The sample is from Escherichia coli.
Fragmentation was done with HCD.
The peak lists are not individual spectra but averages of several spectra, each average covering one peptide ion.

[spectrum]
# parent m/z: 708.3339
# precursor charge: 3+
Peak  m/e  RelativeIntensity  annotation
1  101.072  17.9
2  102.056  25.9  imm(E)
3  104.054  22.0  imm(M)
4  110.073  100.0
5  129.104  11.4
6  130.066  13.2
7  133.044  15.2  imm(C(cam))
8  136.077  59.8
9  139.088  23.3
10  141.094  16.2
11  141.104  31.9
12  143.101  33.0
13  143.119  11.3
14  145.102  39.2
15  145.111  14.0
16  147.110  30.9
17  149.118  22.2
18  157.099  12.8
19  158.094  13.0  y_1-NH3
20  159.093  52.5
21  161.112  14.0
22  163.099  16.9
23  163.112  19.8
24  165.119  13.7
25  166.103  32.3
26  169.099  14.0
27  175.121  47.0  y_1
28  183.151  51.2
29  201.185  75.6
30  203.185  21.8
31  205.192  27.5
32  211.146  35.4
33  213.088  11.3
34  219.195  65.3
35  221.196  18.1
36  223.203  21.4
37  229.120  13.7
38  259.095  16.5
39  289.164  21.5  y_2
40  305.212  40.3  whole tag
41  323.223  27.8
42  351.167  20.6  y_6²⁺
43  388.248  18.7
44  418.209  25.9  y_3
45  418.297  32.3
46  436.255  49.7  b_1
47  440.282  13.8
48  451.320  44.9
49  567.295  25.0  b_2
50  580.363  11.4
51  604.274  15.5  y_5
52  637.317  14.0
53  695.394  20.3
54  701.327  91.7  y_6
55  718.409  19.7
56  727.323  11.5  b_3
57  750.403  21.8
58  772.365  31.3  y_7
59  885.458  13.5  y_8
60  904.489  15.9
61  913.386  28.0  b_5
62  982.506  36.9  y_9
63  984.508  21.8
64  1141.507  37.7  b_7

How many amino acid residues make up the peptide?
Number of residues: 16.

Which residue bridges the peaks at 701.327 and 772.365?
Gap of 71.038 observed, consistent with residue mass 71.037 for alanine (A).

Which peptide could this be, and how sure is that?
[iTRAQ8plex]-MMC[Carbamidomethyl]EGLDPLAPADENR, 99%

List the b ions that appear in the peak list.
b1, b2, b3, b5 and b7.

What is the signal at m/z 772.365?
Identity of m/z 772.365: y_7 - the last 7 residues (APADENR), charge 1+.

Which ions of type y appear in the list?
y1, y2, y3, y5, y6, y7, y8 and y9.